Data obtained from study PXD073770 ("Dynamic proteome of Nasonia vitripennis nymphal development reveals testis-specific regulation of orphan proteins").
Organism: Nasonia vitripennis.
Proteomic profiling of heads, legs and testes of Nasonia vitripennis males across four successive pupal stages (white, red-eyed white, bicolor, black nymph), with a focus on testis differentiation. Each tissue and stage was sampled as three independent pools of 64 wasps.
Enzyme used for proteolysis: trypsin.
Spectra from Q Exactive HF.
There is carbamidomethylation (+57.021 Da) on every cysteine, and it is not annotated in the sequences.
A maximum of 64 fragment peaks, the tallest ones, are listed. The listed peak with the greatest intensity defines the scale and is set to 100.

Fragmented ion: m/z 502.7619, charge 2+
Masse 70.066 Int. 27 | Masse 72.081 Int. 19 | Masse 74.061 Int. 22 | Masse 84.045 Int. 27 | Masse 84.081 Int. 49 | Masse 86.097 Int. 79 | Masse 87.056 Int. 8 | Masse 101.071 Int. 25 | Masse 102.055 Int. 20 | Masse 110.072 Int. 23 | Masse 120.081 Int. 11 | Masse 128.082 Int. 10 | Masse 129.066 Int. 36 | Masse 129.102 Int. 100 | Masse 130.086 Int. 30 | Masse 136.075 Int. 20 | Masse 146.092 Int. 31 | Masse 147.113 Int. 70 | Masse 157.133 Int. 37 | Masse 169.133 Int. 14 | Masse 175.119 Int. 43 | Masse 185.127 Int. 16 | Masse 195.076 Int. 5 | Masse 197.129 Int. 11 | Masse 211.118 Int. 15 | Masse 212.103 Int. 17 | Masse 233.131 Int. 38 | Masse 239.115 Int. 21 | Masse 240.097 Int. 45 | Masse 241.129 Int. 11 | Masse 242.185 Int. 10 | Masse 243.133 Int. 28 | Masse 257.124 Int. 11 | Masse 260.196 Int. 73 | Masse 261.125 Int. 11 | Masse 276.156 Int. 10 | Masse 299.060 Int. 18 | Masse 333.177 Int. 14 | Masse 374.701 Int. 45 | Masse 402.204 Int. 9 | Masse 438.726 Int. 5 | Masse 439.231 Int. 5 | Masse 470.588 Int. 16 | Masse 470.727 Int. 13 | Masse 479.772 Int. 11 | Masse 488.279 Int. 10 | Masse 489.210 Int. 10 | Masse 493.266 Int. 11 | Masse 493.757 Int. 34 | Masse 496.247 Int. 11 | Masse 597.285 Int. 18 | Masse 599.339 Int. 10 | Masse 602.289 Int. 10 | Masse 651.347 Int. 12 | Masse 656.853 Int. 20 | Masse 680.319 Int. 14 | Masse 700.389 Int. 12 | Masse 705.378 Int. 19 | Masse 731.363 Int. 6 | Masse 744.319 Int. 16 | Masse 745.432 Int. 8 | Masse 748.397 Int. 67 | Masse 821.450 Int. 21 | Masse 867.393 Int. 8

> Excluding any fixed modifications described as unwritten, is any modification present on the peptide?
Negative.

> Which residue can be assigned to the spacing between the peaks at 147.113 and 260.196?
The distance between the peaks is 113.083, which fits the residue mass of leucine or isoleucine (L/I), 113.084.

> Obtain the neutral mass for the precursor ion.
Multiplying (m/z − 1.00728) by 2 gives a neutral mass of 1003.509 Da.

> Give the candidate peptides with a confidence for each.
- QQPYNNLK [0.99]

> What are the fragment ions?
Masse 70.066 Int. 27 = immonium P | Masse 72.081 Int. 19 = none | Masse 74.061 Int. 22 = none | Masse 84.045 Int. 27 = immonium Q-NH3 | Masse 84.081 Int. 49 = immonium K-NH3 | Masse 86.097 Int. 79 = immonium L/I | Masse 87.056 Int. 8 = immonium N | Masse 101.071 Int. 25 = a1 | Masse 102.055 Int. 20 = none | Masse 110.072 Int. 23 = none | Masse 120.081 Int. 11 = none | Masse 128.082 Int. 10 = none | Masse 129.066 Int. 36 = none | Masse 129.102 Int. 100 = y1-H2O | Masse 130.086 Int. 30 = y1-NH3 | Masse 136.075 Int. 20 = immonium Y | Masse 146.092 Int. 31 = none | Masse 147.113 Int. 70 = y1 | Masse 157.133 Int. 37 = none | Masse 169.133 Int. 14 = none | Masse 175.119 Int. 43 = none | Masse 185.127 Int. 16 = none | Masse 195.076 Int. 5 = none | Masse 197.129 Int. 11 = none | Masse 211.118 Int. 15 = none | Masse 212.103 Int. 17 = none | Masse 233.131 Int. 38 = none | Masse 239.115 Int. 21 = b2-H2O | Masse 240.097 Int. 45 = b2-NH3 | Masse 241.129 Int. 11 = none | Masse 242.185 Int. 10 = y2-H2O | Masse 243.133 Int. 28 = none | Masse 257.124 Int. 11 = b2 | Masse 260.196 Int. 73 = y2 | Masse 261.125 Int. 11 = none | Masse 276.156 Int. 10 = none | Masse 299.060 Int. 18 = none | Masse 333.177 Int. 14 = none | Masse 374.701 Int. 45 = y6++ | Masse 402.204 Int. 9 = none | Masse 438.726 Int. 5 = y7++ | Masse 439.231 Int. 5 = y7++ iso1 | Masse 470.588 Int. 16 = none | Masse 470.727 Int. 13 = none | Masse 479.772 Int. 11 = none | Masse 488.279 Int. 10 = y4 | Masse 489.210 Int. 10 = internal PYNN | Masse 493.266 Int. 11 = none | Masse 493.757 Int. 34 = prec-H2O++ | Masse 496.247 Int. 11 = none | Masse 597.285 Int. 18 = none | Masse 599.339 Int. 10 = none | Masse 602.289 Int. 10 = internal PYNNL | Masse 651.347 Int. 12 = y5 | Masse 656.853 Int. 20 = none | Masse 680.319 Int. 14 = none | Masse 700.389 Int. 12 = none | Masse 705.378 Int. 19 = none | Masse 731.363 Int. 6 = y6-NH3 | Masse 744.319 Int. 16 = none | Masse 745.432 Int. 8 = none | Masse 748.397 Int. 67 = y6 | Masse 821.450 Int. 21 = none | Masse 867.393 Int. 8 = none

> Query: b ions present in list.
b2.